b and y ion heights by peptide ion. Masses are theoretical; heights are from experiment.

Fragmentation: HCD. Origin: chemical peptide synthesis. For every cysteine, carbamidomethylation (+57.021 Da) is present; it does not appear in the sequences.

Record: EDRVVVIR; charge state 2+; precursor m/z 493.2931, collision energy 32
• 175.119(100) y1
• 288.203(12) y2
• 371.258(88) y6^2
• 387.271(22) y3
• 401.178(11) b3
• 428.772(79) y7^2
• 486.340(44) y4
• 500.246(5) b4
• 585.408(37) y5
• 599.315(15) b5
• 698.383(59) b6
• 811.467(25) b7

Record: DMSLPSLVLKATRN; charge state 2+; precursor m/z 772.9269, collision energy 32
• 133.061(3) y1
• 247.075(26) b2
• 289.162(2) y2
• 334.107(55) b3
• 390.210(3) y3
• 447.191(3) b4
• 457.793(4) y8^2
• 461.247(14) y4
• 501.309(3) y9^2
• 544.244(1) b5
• 549.835(78) y10^2
• 589.342(13) y5
• 606.377(10) y11^2
• 649.893(7) y12^2
• 702.426(20) y6
• 706.900(2) b13^2
• 715.413(4) y13^2
• 744.360(1) b7
• 801.494(17) y7
• 914.578(5) y8
• 1001.610(10) y9
• 1098.663(100) y10
• 1211.747(3) y11
• 1298.779(4) y12

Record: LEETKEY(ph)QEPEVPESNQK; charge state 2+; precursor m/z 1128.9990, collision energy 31
• 147.113(1) y1
• 243.134(5) b2
• 275.171(2) y2
• 372.177(5) b3
• 389.214(5) y3
• 473.224(3) b4
• 476.246(18) y4
• 601.319(2) b5
• 605.289(2) y5
• 702.342(100) y6
• 730.362(6) b6
• 801.410(12) y7
• 892.891(5) y14^2
• 943.414(4) y15^2
• 973.391(6) b7
• 1007.936(1) y16^2
• 1027.505(37) y9
• 1101.450(3) b8
• 1156.548(7) y10
• 1230.493(17) b9
• 1284.607(4) y11
• 1327.545(2) b10
• 1456.588(5) b11
• 1527.636(5) y12
• 1555.656(13) b12
• 1656.679(2) y13